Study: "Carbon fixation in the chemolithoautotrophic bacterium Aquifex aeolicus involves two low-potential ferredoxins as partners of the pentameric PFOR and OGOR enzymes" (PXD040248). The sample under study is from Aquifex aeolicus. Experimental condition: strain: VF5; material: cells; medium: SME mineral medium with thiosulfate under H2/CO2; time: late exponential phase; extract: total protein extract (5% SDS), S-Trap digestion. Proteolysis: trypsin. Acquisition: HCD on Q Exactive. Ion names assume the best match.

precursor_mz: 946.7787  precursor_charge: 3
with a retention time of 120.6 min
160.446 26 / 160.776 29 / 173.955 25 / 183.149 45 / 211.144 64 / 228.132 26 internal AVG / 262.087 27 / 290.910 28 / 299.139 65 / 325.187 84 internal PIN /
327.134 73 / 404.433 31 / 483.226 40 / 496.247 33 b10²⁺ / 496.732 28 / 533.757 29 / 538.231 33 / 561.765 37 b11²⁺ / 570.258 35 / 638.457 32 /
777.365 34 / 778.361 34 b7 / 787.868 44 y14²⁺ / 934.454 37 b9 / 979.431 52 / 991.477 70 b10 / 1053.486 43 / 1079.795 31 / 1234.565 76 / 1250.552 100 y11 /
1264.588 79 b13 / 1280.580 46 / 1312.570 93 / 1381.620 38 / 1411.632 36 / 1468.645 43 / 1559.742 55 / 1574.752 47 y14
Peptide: NPHPNFAVGGMAAPINPESDTAINM(+15.99)EK
Reliability: 0.60
Runners-up: other (confidence 0.40)
Neutral mass: 2837.314 Da